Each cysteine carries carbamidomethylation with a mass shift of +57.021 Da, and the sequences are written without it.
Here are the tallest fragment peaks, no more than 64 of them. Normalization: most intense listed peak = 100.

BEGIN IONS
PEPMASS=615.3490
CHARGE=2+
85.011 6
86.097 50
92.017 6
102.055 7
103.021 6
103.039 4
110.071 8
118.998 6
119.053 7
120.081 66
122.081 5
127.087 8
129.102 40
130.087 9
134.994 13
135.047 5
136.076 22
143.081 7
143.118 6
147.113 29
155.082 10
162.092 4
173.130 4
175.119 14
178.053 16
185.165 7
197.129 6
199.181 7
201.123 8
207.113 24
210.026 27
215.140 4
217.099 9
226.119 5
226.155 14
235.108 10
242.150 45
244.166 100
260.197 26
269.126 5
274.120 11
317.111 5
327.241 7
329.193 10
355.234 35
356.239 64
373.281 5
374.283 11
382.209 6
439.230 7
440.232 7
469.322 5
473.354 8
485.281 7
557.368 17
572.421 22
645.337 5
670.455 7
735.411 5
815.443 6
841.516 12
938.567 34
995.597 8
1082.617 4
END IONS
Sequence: FSGPGNITVIPK [99%]
Modifications: none | Share of listed intensity explained: 51% | Cleavages seen: 8 of 11 | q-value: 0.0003 | From protein: Probable di- and tripeptidase DUG2 (DUG2, P38149) | Organism: Saccharomyces cerevisiae
Assignments:
147.113  y1
244.166  y2
557.368  y5
670.455  y6
841.516  y8
938.567  y9
995.597  y10
1082.617  y11
235.108  b2
129.102  y1-H2O
130.087  y1-NH3
226.155  y2-H2O
217.099  b2-H2O
274.120  b3-H2O
207.113  a2
127.087  int GP-CO
155.082  int GP
173.130  int TV-CO
197.129  int IT-H2O
201.123  int TV
215.140  int IT
269.126  int PGN
382.209  int PGNI
86.097  immonium L/I
120.081  immonium F

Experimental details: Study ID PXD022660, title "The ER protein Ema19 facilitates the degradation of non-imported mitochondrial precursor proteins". Species listed for the study: Chlamydomonas reinhardtii and Saccharomyces cerevisiae. The protein sample was treated with trypsin for digestion. Spectra were acquired on Q Exactive HF. These are deconvoluted peaks, so an ion of higher charge, the precursor included, can appear at its 1+ m/z.